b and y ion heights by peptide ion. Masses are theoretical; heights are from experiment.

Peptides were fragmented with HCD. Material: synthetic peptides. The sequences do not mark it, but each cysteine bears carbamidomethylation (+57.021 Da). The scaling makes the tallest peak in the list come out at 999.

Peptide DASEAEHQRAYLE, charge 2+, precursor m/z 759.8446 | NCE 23
148.060 40 y1
187.071 30 b2
261.145 90 y2
274.103 50 b3
403.146 30 b4
458.735 30 y7++
474.183 40 b5
495.245 20 y4
512.726 30 b9++
523.257 30 y8++
548.244 220 b10++
558.775 80 y9++
603.226 40 b6
623.297 90 y10++
629.776 999 b11++
651.346 120 y5
666.813 220 y11++
686.318 939 b12++
702.331 220 y12++
740.285 120 b7
779.405 160 y6
868.343 60 b8
916.464 180 y7
1024.444 30 b9
1045.506 120 y8
1095.481 60 b10
1116.543 90 y9
1258.545 40 b11

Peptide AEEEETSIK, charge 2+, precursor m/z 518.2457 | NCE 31
147.113 100 y1
201.087 509 b2
260.197 80 y2
330.130 30 b3
347.229 170 y3
448.277 210 y4
577.319 260 y5
706.362 380 y6
835.404 999 y7
964.447 80 y8

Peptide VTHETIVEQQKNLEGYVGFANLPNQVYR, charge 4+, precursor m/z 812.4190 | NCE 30
175.119 90 y1
201.123 30 b2
338.182 100 y2
388.706 130 y6++
437.251 20 y3
445.248 30 y7++
467.225 60 b4
565.309 30 y4
568.273 60 b5
679.352 80 y5
681.357 120 b6
704.365 20 b12++
760.907 50 b13++
776.405 999 y6
780.425 130 b7
824.424 60 b22+++
825.428 70 b14++
853.939 180 b15++
889.489 90 y7
909.468 60 b8
920.473 20 y16++
927.484 50 y24+++
935.471 180 b16++
985.005 70 b17++
1003.532 210 y8
1013.516 150 b18++
1037.526 60 b9
1041.542 20 y18++
1074.569 80 y9
1087.050 50 b19++
1165.585 50 b10
1179.590 30 b21++
1221.637 10 y10
1278.659 50 y11

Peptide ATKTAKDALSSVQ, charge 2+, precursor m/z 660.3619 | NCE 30
147.076 999 y1
173.092 50 b2
246.145 280 y2
301.187 50 b3
333.177 40 y3
402.235 40 b4
420.209 70 y4
450.761 20 b9++
473.272 50 b5
494.277 20 b10++
533.293 20 y5
537.793 140 b11++
574.320 70 y11++
587.327 110 b12++
601.367 20 b6
624.843 30 y12++
716.394 30 b7
787.431 50 b8
847.452 40 y8
900.515 170 b9
918.489 40 y9
987.547 130 b10
1019.537 90 y10
1074.579 160 b11
1147.632 20 y11
1173.647 260 b12

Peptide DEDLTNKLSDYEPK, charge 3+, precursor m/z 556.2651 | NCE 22
244.166 70 y2
245.077 300 b2
360.104 180 b3
369.669 40 y6++
408.690 30 b7++
465.232 40 b8++
473.188 40 b4
490.258 40 y8++
508.748 30 b9++
536.271 70 y4
547.280 170 y9++
574.235 20 b5
597.804 370 y10++
651.298 100 y5
654.346 200 y11++
711.859 999 y12++
738.330 230 y6
816.373 70 b7
851.415 40 y7
929.457 20 b8

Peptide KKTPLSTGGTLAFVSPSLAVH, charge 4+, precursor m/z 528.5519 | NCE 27
129.102 20 b2++
156.077 120 y1
255.145 60 y2
312.179 490 y6++
326.182 50 y3
355.695 260 y7++
358.245 10 b3
385.896 30 b12+++
405.229 10 y8++
434.919 30 b13+++
439.266 40 y4
467.942 20 b14+++
486.280 50 b10++
496.952 90 b15+++
526.298 120 y5
542.822 130 b11++
568.382 10 b5
578.340 749 b12++
623.351 559 y6
651.874 999 b13++
655.414 20 b6
701.409 250 b14++
710.383 420 y7
744.925 80 b15++
809.452 80 y8
956.520 20 y9
1155.673 20 b12

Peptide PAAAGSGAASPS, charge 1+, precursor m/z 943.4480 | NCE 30
169.097 110 b2
203.103 240 y2
240.134 480 b3
290.135 140 y3
311.171 430 b4
368.193 180 b5
455.225 280 b6
512.246 270 b7
583.283 679 b8
654.321 709 b9
704.321 60 y9
741.353 999 b10
838.405 50 b11

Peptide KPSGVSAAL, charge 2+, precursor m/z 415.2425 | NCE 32
132.102 999 y1
203.139 300 y2
226.155 90 b2
313.187 150 b3
370.208 30 b4
469.277 120 b5
556.309 190 b6
627.346 729 b7
698.383 420 b8

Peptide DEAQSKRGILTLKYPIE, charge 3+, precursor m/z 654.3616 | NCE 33
148.060 329 y1
245.077 999 b2
261.145 178 y2
316.114 233 b3
358.197 999 y3
408.204 55 b7++
436.715 27 b8++
444.173 55 b4
493.257 55 b9++
521.261 342 y4
531.205 27 b5
549.799 82 b10++
600.323 96 b11++
649.356 123 y5
651.893 55 y11++
656.865 137 b12++
715.940 41 y12++
720.912 438 b13++
759.456 246 y13++
762.440 68 y6
802.444 534 b14++
850.970 96 b15++
859.004 274 y15++
863.487 96 y7
872.422 27 b8
907.512 55 b16++
976.571 55 y8
985.506 41 b9
1098.590 41 b10
1199.638 27 b11
1312.722 41 b12
1440.817 14 b13

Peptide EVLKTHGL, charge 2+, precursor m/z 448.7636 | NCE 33
132.102 170 y1
189.123 310 y2
229.118 350 b2
278.166 100 y5++
326.182 799 y3
334.708 340 y6++
342.202 20 b3
354.706 10 b6++
383.216 310 b7++
384.242 140 y7++
427.230 679 y4
470.297 10 b4
555.325 889 y5
571.345 30 b5
668.409 999 y6
708.404 20 b6
765.425 80 b7
767.477 50 y7

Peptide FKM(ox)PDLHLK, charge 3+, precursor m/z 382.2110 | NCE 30
147.113 490 y1
199.132 360 y3++
212.107 60 b3++
255.674 679 y4++
260.197 999 y2
276.171 519 b2
318.147 80 b5++
361.713 679 y6++
397.256 559 y3
423.206 230 b3
435.231 290 y7++
443.218 70 b7++
499.279 280 y8++
510.340 410 y4
520.259 20 b4
625.367 350 y5
635.286 90 b5
722.420 859 y6
869.455 60 y7

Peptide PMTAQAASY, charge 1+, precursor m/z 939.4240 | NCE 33
182.081 40 y1
229.101 509 b2
269.113 140 y2
330.148 999 b3
401.185 679 b4
529.244 659 b5
539.246 120 y5
600.281 639 b6
671.318 230 b7
758.350 120 b8